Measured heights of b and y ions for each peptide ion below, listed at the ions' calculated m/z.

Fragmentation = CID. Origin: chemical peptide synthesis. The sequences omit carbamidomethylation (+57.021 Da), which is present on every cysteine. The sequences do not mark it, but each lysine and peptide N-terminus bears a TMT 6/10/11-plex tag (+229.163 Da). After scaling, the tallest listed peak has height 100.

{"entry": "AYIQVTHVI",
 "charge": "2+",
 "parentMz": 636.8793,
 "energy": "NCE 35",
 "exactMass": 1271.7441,
 "mz_array": [368.229, 469.277, 521.798, 568.345, 571.332, 577.355, 705.413, 804.482, 905.529, 1042.588],
 "intensity_array": [3, 3, 87, 1, 100, 2, 5, 11, 22, 2],
 "label": ["y3", "y4", "b7++", "y5", "b8++", "b3", "b4", "b5", "b6", "b7"]}

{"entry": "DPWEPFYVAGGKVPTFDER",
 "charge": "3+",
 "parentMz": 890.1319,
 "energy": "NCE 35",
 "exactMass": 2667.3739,
 "mz_array": [304.162, 345.197, 610.845, 628.329, 639.356, 667.867, 703.385, 752.920, 757.372, 764.357, 834.451, 863.426, 903.485, 953.019, 956.512, 1001.493, 1021.033, 1052.069, 1114.073, 1125.604, 1162.599, 1164.556, 1183.117, 1220.684, 1247.638, 1263.625, 1277.705, 1334.662, 1405.764, 1504.832],
 "intensity_array": [19, 20, 1, 5, 3, 6, 7, 4, 35, 18, 5, 4, 18, 36, 44, 8, 2, 2, 3, 2, 70, 7, 100, 5, 11, 4, 2, 8, 6, 2],
 "label": ["y2", "b1", "y8++", "b3", "y9++", "y10++", "y11++", "y12++", "b4", "y6", "y13++", "y7", "b12++", "b13++", "y15++", "b6", "y16++", "b15++", "y17++", "b16++", "y18++", "b7", "b17++", "y8", "b18++", "b8", "y9", "b9", "y11", "y12"]}

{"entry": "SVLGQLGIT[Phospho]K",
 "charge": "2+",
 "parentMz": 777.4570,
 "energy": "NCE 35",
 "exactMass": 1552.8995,
 "mz_array": [317.202, 376.276, 416.271, 484.773, 513.283, 529.355, 557.290, 569.825, 586.376, 619.360, 670.374, 714.435, 727.395, 827.519, 840.479, 884.540, 968.538, 997.624, 1025.559, 1138.643, 1178.638, 1237.712],
 "intensity_array": [17, 100, 15, 1, 2, 33, 4, 6, 17, 7, 8, 88, 22, 38, 15, 16, 10, 20, 18, 9, 15, 5],
 "label": ["b1", "y1", "b2", "y6++", "y7++", "b3", "y2", "y8++", "b4", "y9++", "y3", "b5", "y4", "b6", "y5", "b7", "y6", "b8", "y7", "y8", "b9", "y9"]}

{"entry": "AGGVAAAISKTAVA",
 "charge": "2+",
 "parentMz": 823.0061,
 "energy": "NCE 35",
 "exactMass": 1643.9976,
 "mz_array": [301.207, 358.229, 415.250, 459.795, 514.319, 530.832, 585.356, 615.885, 642.906, 644.395, 656.393, 672.906, 693.429, 718.466, 727.430, 728.948, 778.482, 805.498, 840.514, 918.582, 927.546, 989.619, 1060.656, 1131.693, 1230.762, 1287.783, 1344.805],
 "intensity_array": [4, 4, 10, 1, 14, 2, 15, 2, 23, 7, 15, 2, 28, 9, 19, 55, 100, 27, 11, 11, 6, 11, 11, 12, 3, 2, 5],
 "label": ["b1", "b2", "b3", "y7++", "b4", "y9++", "b5", "y11++", "b10++", "y12++", "b6", "y13++", "b11++", "y5", "b7", "b12++", "b13++", "y6", "b8", "y7", "b9", "y8", "y9", "y10", "y11", "y12", "y13"]}

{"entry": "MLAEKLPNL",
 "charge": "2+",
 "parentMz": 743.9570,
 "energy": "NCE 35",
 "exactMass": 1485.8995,
 "mz_array": [246.145, 343.198, 361.211, 456.282, 471.795, 474.295, 516.320, 545.332, 563.855, 572.862, 621.388, 674.374, 678.410, 813.540, 942.582, 1013.619, 1031.632, 1126.703, 1144.716],
 "intensity_array": [1, 13, 25, 4, 3, 22, 54, 15, 1, 86, 9, 24, 100, 20, 15, 26, 14, 21, 27],
 "label": ["y2", "y3", "b1", "y4", "y6++", "b2", "b5++", "b3", "y8++", "b6++", "b7++", "b4", "b8++", "y5", "y6", "y7", "b5", "y8", "b6"]}

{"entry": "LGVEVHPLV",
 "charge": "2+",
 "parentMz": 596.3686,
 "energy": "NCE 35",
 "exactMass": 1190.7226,
 "mz_array": [231.170, 328.223, 343.254, 432.761, 465.282, 481.287, 499.344, 537.829, 564.350, 628.387, 727.455, 849.483, 864.514],
 "intensity_array": [3, 36, 1, 42, 3, 19, 3, 62, 15, 28, 34, 1, 100],
 "label": ["y2", "y3", "b1", "b6++", "y4", "b7++", "b3", "b8++", "y5", "b4", "b5", "y8", "b6"]}

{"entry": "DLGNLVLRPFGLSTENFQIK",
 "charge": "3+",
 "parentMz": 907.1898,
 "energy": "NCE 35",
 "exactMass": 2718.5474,
 "mz_array": [345.197, 376.276, 458.281, 489.360, 504.290, 515.303, 554.814, 555.845, 598.330, 604.372, 617.418, 629.346, 654.872, 677.906, 683.382, 706.417, 742.430, 756.917, 762.959, 764.487, 805.443, 806.475, 841.498, 856.998, 878.530, 883.494, 921.520, 940.036, 954.582, 978.541, 989.570, 1007.572, 1046.112, 1052.075, 1103.133, 1108.620, 1110.683, 1116.105, 1131.644, 1172.647, 1188.186, 1195.652, 1207.736, 1308.736, 1354.804, 1365.758, 1512.826, 1524.910, 1609.879, 1611.942, 1842.032],
 "intensity_array": [15, 69, 9, 26, 6, 6, 2, 23, 3, 19, 16, 18, 1, 11, 7, 12, 27, 8, 15, 20, 39, 36, 34, 21, 100, 37, 28, 6, 16, 32, 15, 30, 6, 14, 13, 12, 16, 35, 36, 34, 63, 16, 5, 12, 5, 5, 4, 4, 16, 4, 2],
 "label": ["b1", "y1", "b2", "y2", "y6++", "b3", "y7++", "b8++", "y8++", "b9++", "y3", "b4", "y9++", "b10++", "y10++", "b11++", "b5", "y11++", "b12++", "y4", "y12++", "b13++", "b6", "b14++", "y5", "y13++", "b15++", "y14++", "b7", "b16++", "y15++", "y6", "y16++", "b17++", "y17++", "y7", "b8", "b18++", "y18++", "b19++", "y19++", "y8", "b9", "y9", "b10", "y10", "y11", "b12", "y12", "b13", "b15"]}

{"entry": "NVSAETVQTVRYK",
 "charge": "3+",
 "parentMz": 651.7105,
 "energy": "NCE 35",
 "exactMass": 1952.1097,
 "mz_array": [344.213, 348.224, 376.276, 397.758, 443.282, 448.282, 512.311, 530.314, 539.339, 561.845, 601.351, 612.369, 676.890, 695.440, 707.896, 712.409, 730.393, 755.925, 789.428, 794.509, 805.459, 831.441, 895.556, 930.509, 1023.615, 1058.568, 1122.683, 1159.616, 1223.731, 1423.811],
 "intensity_array": [27, 2, 35, 8, 21, 6, 10, 21, 46, 12, 15, 96, 8, 12, 31, 25, 46, 100, 15, 8, 79, 31, 6, 19, 10, 10, 4, 2, 6, 2],
 "label": ["b1", "y3++", "y1", "y4++", "b2", "y5++", "y6++", "b3", "y2", "y7++", "b4", "y8++", "y9++", "y3", "b11++", "y10++", "b5", "y11++", "b12++", "y4", "y12++", "b6", "y5", "b7", "y6", "b8", "y7", "b9", "y8", "y10"]}

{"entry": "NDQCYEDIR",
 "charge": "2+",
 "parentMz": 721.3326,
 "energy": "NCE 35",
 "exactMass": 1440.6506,
 "mz_array": [288.203, 344.213, 403.230, 459.240, 587.299, 695.336, 747.329, 855.367, 910.393, 983.425, 1039.435, 1098.452, 1154.462, 1267.546],
 "intensity_array": [64, 4, 3, 25, 4, 1, 5, 1, 3, 13, 8, 2, 100, 4],
 "label": ["y2", "b1", "y3", "b2", "b3", "y5", "b4", "y6", "b5", "y7", "b6", "y8", "b7", "b8"]}

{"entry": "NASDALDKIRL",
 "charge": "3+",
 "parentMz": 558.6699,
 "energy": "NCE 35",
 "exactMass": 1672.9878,
 "mz_array": [344.213, 379.776, 415.250, 437.290, 493.832, 502.282, 529.350, 586.864, 617.309, 637.361, 665.898, 688.346, 693.903, 758.545, 916.457],
 "intensity_array": [5, 62, 2, 2, 5, 8, 100, 2, 75, 15, 10, 10, 12, 45, 22],
 "label": ["b1", "y4++", "b2", "y5++", "y6++", "b3", "y7++", "y8++", "b4", "b8++", "y10++", "b5", "b9++", "y4", "b7"]}

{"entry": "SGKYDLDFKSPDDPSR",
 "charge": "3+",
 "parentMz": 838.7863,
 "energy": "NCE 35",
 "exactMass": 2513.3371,
 "mz_array": [359.204, 474.231, 505.290, 619.345, 639.338, 686.310, 731.482, 753.393, 773.342, 871.508, 915.024, 963.551, 1009.572, 1021.064, 1071.068, 1078.578, 1122.656, 1170.620, 1237.683, 1277.669, 1505.780],
 "intensity_array": [44, 8, 10, 9, 16, 2, 1, 12, 2, 5, 4, 1, 20, 36, 2, 100, 1, 4, 21, 3, 2],
 "label": ["y3", "y4", "b5++", "b7++", "y9++", "y6", "b3", "y11++", "y7", "b9++", "b10++", "b11++", "b5", "b12++", "y14++", "b13++", "b6", "b15++", "b7", "y9", "y11"]}

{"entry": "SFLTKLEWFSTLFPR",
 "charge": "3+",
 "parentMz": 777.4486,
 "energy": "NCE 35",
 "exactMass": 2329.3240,
 "mz_array": [272.172, 317.202, 419.240, 464.271, 518.334, 527.279, 532.324, 574.876, 577.355, 591.801, 633.372, 639.397, 648.343, 678.402, 720.404, 732.437, 805.971, 826.972, 849.487, 867.472, 877.496, 900.011, 934.038, 956.553, 1007.572, 1030.087, 1035.660, 1053.552, 1078.613, 1148.744, 1182.594, 1277.787, 1295.678],
 "intensity_array": [4, 6, 6, 9, 30, 1, 6, 33, 10, 3, 8, 100, 2, 12, 26, 42, 24, 13, 18, 17, 21, 24, 9, 18, 24, 9, 3, 40, 21, 2, 14, 3, 10],
 "label": ["y2", "b1", "y3", "b2", "b5++", "y8++", "y4", "b6++", "b3", "y9++", "y5", "b7++", "y10++", "b4", "y6", "b8++", "b9++", "y11++", "b10++", "y7", "y12++", "b11++", "y13++", "b12++", "y14++", "b13++", "b5", "y8", "b14++", "b6", "y9", "b7", "y10"]}

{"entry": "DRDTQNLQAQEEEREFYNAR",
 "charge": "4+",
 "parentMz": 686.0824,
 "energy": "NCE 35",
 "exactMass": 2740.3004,
 "mz_array": [246.156, 251.153, 308.666, 345.197, 359.190, 360.199, 362.177, 423.219, 478.241, 480.241, 501.298, 514.571, 523.262, 536.783, 542.762, 557.257, 600.812, 607.283, 616.325, 636.331, 648.319, 670.331, 671.805, 675.652, 691.333, 700.360, 709.335, 717.373, 735.834, 747.677, 764.881, 771.353, 794.710, 799.373, 829.403, 835.382, 845.431, 856.404, 891.924, 893.924, 948.945, 955.474, 959.474, 1012.975, 1036.496, 1063.499, 1072.558, 1110.030, 1191.562, 1200.617, 1248.583, 1271.654],
 "intensity_array": [1, 2, 15, 7, 2, 3, 2, 4, 21, 21, 1, 1, 19, 12, 100, 1, 28, 24, 6, 22, 17, 21, 11, 21, 7, 18, 2, 2, 10, 1, 42, 41, 15, 23, 62, 31, 3, 3, 10, 16, 14, 1, 2, 2, 1, 18, 3, 2, 1, 2, 2, 2],
 "label": ["y2", "b2++", "b3++", "b1", "b4++", "y3", "y8+++", "b5++", "y7++", "b6++", "b2", "y12+++", "y4", "b7++", "y8++", "y13+++", "b8++", "y9++", "b3", "b9++", "b14+++", "y5", "y10++", "y16+++", "b15+++", "b10++", "y17+++", "b4", "y11++", "y18+++", "b11++", "y12++", "b17+++", "y6", "b12++", "y13++", "b5", "b19+++", "y14++", "b13++", "y15++", "y7", "b6", "y16++", "b15++", "y17++", "b7", "b16++", "b17++", "b8", "b18++", "b9"]}